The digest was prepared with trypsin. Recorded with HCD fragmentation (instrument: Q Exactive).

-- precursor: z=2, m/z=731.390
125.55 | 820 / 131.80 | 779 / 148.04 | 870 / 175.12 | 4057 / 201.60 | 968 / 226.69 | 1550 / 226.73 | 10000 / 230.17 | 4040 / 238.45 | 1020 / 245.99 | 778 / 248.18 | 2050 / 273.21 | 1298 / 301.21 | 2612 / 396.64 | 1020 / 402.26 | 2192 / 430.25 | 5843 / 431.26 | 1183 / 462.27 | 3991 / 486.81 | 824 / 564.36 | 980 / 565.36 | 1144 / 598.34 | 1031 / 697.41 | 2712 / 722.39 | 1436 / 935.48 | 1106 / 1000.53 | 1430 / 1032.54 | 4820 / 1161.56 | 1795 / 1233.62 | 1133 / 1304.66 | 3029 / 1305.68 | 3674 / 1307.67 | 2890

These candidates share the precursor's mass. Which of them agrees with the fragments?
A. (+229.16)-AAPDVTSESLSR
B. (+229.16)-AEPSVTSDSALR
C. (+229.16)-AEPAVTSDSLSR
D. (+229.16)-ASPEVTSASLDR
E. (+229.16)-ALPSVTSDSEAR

Answer: C ((+229.16)-AEPAVTSDSLSR). Matched b and y ions: 5 for A, 6 for B, 10 for C, 3 for D and 4 for E.

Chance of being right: 90%
What each peak is:
mz,ion
175.12,y1+ +R
462.27,y4+ +SLS
935.48,y9+
1032.54,y10+ +P
1161.56,y11+ +E
301.21,b1+ +(+229.16)-A
430.25,b2+ +E
598.34,b4+ +PA
697.41,b5+ +V
1000.53,b8+ +TSD
273.21,a1+
402.26,a2+
722.39,precursor-H2O++
230.17,whole tag
431.26,b2+ isotope